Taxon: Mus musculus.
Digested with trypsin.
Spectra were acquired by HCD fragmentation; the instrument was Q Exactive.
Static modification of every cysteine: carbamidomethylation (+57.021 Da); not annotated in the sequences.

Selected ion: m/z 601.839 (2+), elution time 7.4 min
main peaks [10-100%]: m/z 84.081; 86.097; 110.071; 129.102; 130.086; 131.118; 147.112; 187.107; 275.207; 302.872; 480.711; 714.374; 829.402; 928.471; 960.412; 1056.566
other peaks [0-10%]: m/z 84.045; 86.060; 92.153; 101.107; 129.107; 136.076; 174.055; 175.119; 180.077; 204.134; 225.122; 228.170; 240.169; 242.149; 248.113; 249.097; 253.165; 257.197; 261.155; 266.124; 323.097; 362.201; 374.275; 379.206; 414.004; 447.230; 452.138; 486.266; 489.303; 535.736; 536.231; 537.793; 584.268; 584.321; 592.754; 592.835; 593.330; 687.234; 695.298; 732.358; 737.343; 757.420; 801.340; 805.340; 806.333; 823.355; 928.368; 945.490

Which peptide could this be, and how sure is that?
LRSEIDN(deam)VKK, firm

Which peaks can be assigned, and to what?
129.102 is y1-H2O, 829.402 is b7, 84.081 is Imm-K-NH3, 86.097 is Imm-L/I, 928.471 is b8, 147.112 is y1, 275.207 is y2, 130.086 is y1-NH3, 1056.566 is b9, 714.374 is b6, 374.275 is y3, 593.330 is parent-NH3 2+, 592.835 is parent-H2O 2+, 486.266 is b4, 489.303 is y4, 253.165 is b2-NH3, 257.197 is y2-H2O, 84.045 is Imm-E-H2O, 101.107 is Imm-K

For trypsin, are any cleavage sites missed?
2 (after R2 and K9).

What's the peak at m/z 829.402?
m/z 829.402 is assigned as b7, that is, the first 7 residues (LRSEIDN), charge 1+.